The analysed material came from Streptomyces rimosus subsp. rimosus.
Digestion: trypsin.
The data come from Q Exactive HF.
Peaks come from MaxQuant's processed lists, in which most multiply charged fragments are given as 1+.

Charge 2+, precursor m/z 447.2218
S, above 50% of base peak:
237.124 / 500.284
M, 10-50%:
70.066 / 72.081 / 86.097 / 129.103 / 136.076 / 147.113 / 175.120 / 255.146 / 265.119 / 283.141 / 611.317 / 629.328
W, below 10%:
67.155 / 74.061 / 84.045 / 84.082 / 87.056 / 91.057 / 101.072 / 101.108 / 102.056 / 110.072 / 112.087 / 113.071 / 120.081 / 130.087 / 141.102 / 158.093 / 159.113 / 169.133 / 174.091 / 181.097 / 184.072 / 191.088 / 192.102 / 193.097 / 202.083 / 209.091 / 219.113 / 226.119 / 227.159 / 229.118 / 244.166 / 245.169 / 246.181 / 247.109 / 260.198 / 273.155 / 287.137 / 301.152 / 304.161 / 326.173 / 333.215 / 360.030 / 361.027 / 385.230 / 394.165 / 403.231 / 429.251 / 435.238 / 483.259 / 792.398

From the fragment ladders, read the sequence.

The precursor ion (m/z 447.2218, charge 2+) has a neutral mass of 892.429 Da.

y series (read from the C-terminus; start 19.018, water plus a proton):
y1 175.120: +156.102 = R
y2 304.161: +129.041 = E
y3 403.231: +99.070 = V
y4 500.284: +97.053 = P
y5 629.328: +129.044 = E
y6 792.398: +163.070 = Y
From the last y ion up to MH+: 101.04 = T

Beginning at a proton (1.007), read the b ions from the N-terminus:
b2 265.119: +264.112 = a gap that fits T + Y (order open)
b3 394.165: +129.046 = E

Match = TYEPVER, mass (calc.) = 892.429 Da.

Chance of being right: 0.99
Peak assignments: y1 (175.120) | y2 (304.161) | y3 (403.231) | y4 (500.284) | y5 (629.328) | y6 (792.398) | b2 (265.119) | b3 (394.165) | y1-NH3 (158.093) | y2-NH3 (287.137) | y4-NH3 (483.259) | y5-H2O (611.317) | b2-H2O (247.109) | a1 (74.061) | a2 (237.124) | int(VE) (229.118) | int(EPV) (326.173) | imm. P (70.066) | imm. V (72.081) | imm. E-H2O (84.045) | imm. E (102.056) | imm. R-NH3 (112.087) | imm. Y (136.076)